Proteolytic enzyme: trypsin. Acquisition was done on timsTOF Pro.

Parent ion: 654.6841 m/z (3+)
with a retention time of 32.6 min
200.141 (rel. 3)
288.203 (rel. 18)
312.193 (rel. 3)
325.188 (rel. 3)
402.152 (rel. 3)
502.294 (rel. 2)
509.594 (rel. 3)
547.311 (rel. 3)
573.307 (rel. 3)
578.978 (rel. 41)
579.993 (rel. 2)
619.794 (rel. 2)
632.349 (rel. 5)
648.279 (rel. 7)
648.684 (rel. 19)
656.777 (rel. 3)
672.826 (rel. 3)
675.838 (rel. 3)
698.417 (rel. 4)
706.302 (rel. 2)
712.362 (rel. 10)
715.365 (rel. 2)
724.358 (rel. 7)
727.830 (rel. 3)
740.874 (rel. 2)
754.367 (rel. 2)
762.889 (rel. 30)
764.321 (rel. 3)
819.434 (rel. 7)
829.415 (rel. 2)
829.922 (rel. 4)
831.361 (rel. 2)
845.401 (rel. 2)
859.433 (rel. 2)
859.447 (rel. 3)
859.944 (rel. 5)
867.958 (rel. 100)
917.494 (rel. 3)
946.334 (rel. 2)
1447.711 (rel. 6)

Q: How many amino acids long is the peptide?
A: Its length is 17 residues.

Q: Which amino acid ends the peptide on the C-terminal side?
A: Arginine, R.

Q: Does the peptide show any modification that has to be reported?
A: Yes. Modification entry: carbamidomethylation on C6.

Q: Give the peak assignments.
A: 867.96 [y15^2], 578.98 [y15^3], 762.89 [y13^2], 648.68 [prec-H2O^3], 288.20 [y2], 712.36 [y12^2], 819.43 [y14^2], 632.35 [y11^2], 859.94 [y15-NH3^2 M+1], 698.42 [y6], 829.92 [b15-NH3^2 M+1], 312.19 [int. PIT], 325.19 [b3], 200.14 [a2], 859.45 [y15-NH3^2], 672.83 [b12-NH3^2], 917.49 [y16^2], 829.42 [b15-NH3^2], 754.37 [y13-NH3^2], 502.29 [y4]

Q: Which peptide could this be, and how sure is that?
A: QVPITC(+57.02)NGHTRPVVDLR (almost certain)